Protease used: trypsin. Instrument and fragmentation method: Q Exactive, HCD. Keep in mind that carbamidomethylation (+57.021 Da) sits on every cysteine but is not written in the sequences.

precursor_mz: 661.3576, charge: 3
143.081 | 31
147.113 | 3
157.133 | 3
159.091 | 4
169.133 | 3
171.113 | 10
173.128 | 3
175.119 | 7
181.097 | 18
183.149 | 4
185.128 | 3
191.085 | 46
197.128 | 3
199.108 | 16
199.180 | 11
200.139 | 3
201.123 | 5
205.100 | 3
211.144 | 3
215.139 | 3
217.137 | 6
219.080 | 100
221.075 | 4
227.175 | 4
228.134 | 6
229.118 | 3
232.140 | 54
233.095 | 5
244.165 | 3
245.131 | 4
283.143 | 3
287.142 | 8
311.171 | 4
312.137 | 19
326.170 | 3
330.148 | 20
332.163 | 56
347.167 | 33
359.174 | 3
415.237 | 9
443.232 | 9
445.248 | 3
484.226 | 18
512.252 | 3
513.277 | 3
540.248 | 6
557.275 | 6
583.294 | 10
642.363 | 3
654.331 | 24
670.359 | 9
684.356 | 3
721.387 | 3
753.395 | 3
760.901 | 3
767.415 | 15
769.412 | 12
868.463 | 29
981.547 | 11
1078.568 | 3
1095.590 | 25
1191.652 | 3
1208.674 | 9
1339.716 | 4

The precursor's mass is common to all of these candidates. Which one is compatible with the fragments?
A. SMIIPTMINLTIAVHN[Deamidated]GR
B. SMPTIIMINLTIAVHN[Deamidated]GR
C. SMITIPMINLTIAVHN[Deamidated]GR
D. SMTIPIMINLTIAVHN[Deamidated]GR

Choice A, SMIIPTMINLTIAVHN[Deamidated]GR.

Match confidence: very high, 99%
Peak assignments: 219.080 b(2) | 332.163 b(3) | 232.140 y(2) | 191.085 a(2) | 347.167 y(3) | 868.463 y(8) | 1095.590 y(10) | 654.331 y(6) | 330.148 PTM internal | 312.137 PTM-H2O internal | 484.226 y(4) | 181.097 PT-H2O internal | 199.108 PT internal | 767.415 y(7) | 769.412 y(14)^2+ | 981.547 y(9) | 199.180 II-CO internal | 171.113 AV internal | 583.294 y(5) | 1208.674 y(11) | 443.232 IPTM internal | 670.359 y(12)^2+ | 175.119 y(1) | 217.137 MI-CO internal | 228.134 IN internal | 557.275 PTMIN internal | 233.095 TM internal | 1339.716 y(12) | 227.175 II internal | 183.149 IP-CO internal | 245.131 MI internal | 359.174 MIN internal | 1078.568 y(10)-NH3 | 211.144 IP internal | 215.139 LT internal | 185.128 IA internal | 157.133 IA-CO internal | 197.128 LT-H2O internal | 1191.652 y(11)-NH3 | 445.248 b(4) | 760.901 y(14)-NH3^2+ | 200.139 IN-CO internal | 205.100 TM-CO internal